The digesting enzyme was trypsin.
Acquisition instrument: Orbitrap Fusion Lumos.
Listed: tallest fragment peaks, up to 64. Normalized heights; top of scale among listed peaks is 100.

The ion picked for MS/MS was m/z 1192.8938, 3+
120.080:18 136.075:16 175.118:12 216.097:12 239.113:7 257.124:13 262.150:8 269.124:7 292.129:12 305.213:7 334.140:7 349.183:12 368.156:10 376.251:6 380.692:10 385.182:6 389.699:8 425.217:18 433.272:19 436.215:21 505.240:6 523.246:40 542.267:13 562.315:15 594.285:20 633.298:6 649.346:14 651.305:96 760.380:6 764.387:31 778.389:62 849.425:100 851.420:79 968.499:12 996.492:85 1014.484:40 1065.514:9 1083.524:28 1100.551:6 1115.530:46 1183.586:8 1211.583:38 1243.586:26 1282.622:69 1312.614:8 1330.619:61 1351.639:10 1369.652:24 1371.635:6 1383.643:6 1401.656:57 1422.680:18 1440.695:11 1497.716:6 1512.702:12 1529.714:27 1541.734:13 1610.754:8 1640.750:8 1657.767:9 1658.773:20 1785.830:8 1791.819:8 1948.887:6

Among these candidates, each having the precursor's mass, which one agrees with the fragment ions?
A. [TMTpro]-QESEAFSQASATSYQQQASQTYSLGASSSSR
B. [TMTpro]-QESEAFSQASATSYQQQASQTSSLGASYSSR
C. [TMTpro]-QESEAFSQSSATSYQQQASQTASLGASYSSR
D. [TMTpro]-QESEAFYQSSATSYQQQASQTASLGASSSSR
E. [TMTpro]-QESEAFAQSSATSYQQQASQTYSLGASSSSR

A fits best.

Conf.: high
Interpreted peaks: 120.080 [imm(F)], 136.075 [imm(Y)], 175.118 [y1], 216.097 [internal SQ], 257.124 [internal QQ], 262.150 [y2], 292.129 [internal YQ], 305.213 [tag ion], 349.183 [y3], 385.182 [internal QQQ], 433.272 [b1], 436.215 [y4], 505.240 [y5-H2O], 523.246 [y5], 562.315 [b2], 594.285 [y6], 633.298 [y7-H2O], 649.346 [b3], 651.305 [y7], 760.380 [b4-H2O], 764.387 [y8], 778.389 [b4], 849.425 [b5], 851.420 [y9], 968.499 [a6], 996.492 [b6], 1014.484 [y10], 1065.514 [b7-H2O], 1083.524 [b7], 1115.530 [y11], 1183.586 [a8], 1211.583 [b8], 1243.586 [y12], 1282.622 [b9], 1312.614 [y13-H2O], 1330.619 [y13], 1351.639 [b10-H2O], 1369.652 [b10], 1383.643 [y14-H2O], 1401.656 [y14], 1422.680 [b11-H2O], 1440.695 [b11], 1512.702 [y15-NH3], 1529.714 [y15], 1541.734 [b12], 1610.754 [b13-H2O], 1640.750 [y16-NH3], 1657.767 [y16], 1785.830 [y17], 1791.819 [b14], 1948.887 [y18]